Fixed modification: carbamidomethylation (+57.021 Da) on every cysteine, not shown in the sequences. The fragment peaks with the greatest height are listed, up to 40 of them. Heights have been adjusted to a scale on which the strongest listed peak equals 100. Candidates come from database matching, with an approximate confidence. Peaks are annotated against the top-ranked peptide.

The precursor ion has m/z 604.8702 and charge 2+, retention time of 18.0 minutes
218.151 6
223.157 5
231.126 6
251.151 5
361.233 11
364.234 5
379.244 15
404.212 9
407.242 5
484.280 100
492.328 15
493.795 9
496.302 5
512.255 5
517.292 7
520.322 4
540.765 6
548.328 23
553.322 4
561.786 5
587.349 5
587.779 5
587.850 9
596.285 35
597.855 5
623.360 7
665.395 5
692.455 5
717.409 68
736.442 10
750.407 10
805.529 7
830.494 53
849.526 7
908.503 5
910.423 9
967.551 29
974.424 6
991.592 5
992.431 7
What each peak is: y2 +AK at 218.151, y4 +GE at 404.212, y5 +I at 517.292, y7 +IS at 717.409, y8 +L at 830.494, y9 +H at 967.551, y9++ at 484.280, y10++ +K at 548.328, b3 +LKH at 379.244, b4 +L at 492.328, b6 +IS at 692.455, b7 +I at 805.529, b9 +GE at 991.592, b9++ at 496.302, y8-NH3++ at 407.242, b3-H2O at 361.233, internal-HL-CO at 223.157, internal-HL at 251.151, internal-HLI at 364.234
Assignment: LKHLISIGEAK - very high
PTMs: none
Chemical formula: C55H97N15O15
Error: -2.5 ppm
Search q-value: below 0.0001
Stretches of unproven order: I5-S6, G8-E9, A10-K11

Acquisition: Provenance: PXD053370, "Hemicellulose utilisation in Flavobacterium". Biological source: Flavobacterium sp. F52. Sample details: material: whole cells; medium: minimal A medium with glucose. The digestion used trypsin. Mass spectrometer: Orbitrap Fusion.